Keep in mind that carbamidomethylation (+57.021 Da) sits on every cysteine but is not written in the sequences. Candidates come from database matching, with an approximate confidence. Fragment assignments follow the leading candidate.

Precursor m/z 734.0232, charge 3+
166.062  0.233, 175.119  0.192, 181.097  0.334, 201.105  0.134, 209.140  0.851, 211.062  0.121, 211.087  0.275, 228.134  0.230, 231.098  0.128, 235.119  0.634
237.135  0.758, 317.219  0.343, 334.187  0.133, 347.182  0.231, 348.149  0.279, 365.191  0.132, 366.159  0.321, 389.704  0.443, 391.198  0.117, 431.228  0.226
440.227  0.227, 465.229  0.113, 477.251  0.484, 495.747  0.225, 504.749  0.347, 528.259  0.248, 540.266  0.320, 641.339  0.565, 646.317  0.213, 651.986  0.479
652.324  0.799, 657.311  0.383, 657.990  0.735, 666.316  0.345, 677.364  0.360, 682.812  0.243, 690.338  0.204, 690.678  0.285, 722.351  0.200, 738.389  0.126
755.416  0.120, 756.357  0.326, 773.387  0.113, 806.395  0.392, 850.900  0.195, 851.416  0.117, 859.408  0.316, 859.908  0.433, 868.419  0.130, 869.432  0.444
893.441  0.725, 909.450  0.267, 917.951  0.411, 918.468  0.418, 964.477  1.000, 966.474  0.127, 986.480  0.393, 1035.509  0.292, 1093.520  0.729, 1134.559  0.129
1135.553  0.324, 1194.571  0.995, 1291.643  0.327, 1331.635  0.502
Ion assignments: a2+ 201.105, int(HV-CO) 209.140, b2-H2O+ 211.087, int(VQ) 228.134, int(TE) 231.098, int(PH) 235.119, int(HV) 237.135, y3+ 317.219, int(PHV) 334.187, b3-H2O+ 348.149, int(HVQ) 365.191, b3+ 366.159, int(VQY) 391.198, b4+ 465.229, y4+ 477.251, int(HVQY) 528.259, y12-H2O++ 657.311, y17+++ 657.990, y12++ 666.316, y6+ 677.364, y18+++ 690.338, y18+++ iso1 690.678, int(PHVQYI) 738.389, b6+ 756.357, b7-H2O+ 851.416, y15-H2O++ 859.408, y15-NH3++ 859.908, y15++ 868.419, b7+ 869.432, y8+ 893.441, y16-NH3++ 909.450, y16++ 917.951, y9+ 964.477, y17++ 986.480, y10+ 1093.520, y11+ 1194.571, y12+ 1331.635
Assignment: MPHVQYIHTEASESLCGLK - secure
Mods: only the fixed ones
Mass error: +1.1 ppm
Intensity explained: 65%
Bond coverage: 13 of 18
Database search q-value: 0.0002
Source protein: Metalloproteinase inhibitor 3 (TIMP3, P35625)
Protein's organism: Homo sapiens
Precursor neutral mass: 2199.048 Da

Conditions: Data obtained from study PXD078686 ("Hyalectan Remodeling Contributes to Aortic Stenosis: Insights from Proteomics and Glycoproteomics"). The material is from Homo sapiens. The sample: material: aortic valve leaflet; extract: 4 M guanidine hydrochloride extract (core matrisome), deglycosylated. Peptides were produced with trypsin as the protease. How were the spectra acquired? On Q Exactive HF, using HCD.